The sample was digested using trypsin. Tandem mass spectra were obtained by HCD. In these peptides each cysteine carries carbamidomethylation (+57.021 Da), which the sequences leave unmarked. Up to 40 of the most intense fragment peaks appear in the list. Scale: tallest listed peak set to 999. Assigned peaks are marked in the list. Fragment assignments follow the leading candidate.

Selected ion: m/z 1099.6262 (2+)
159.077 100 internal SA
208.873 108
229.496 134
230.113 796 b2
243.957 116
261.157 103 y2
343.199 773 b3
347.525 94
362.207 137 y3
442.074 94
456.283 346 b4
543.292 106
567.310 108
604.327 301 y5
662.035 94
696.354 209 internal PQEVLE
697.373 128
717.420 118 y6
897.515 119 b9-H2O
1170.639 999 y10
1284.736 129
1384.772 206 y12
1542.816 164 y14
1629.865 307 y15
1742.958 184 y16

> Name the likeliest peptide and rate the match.
TQIILSSATLPQEVLEITNK
Confidence: 99%